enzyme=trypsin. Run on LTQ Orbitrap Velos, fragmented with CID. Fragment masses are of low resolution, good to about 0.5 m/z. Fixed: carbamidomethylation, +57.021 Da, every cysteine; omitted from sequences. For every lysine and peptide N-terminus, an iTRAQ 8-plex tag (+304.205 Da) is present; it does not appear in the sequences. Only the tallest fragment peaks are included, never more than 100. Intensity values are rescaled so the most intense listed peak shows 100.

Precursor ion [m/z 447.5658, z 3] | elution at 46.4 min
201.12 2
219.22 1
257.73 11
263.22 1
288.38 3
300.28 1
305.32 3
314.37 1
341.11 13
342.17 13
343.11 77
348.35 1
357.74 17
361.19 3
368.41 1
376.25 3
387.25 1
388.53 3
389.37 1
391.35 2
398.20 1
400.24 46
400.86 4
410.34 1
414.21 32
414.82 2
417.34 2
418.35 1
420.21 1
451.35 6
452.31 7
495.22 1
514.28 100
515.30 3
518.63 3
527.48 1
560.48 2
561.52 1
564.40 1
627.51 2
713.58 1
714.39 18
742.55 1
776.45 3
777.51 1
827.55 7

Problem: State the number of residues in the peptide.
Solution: 8 residues.

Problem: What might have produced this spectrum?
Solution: M(+15.99)M(+15.99)DIPEIR, 99%

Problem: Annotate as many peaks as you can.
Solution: 514.28: y4, 400.24: y3-NH3, 414.21: b4(2+), 714.39: b3, 357.74: b3(2+), 257.73: y4(2+), 827.55: b4, 452.31: b1, 515.30: y4 13C, 288.38: y2, 305.32: y5-H2O(2+)

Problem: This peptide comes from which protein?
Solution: Protein CMSS1 (Cmss1, Q5FVR6, Rattus norvegicus), residues 244 to 251.

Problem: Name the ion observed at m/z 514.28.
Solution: It is y4 at m/z 514.28: the last 4 residues (PEIR), charge 1+.

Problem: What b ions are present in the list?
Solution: b1, b3 and b4.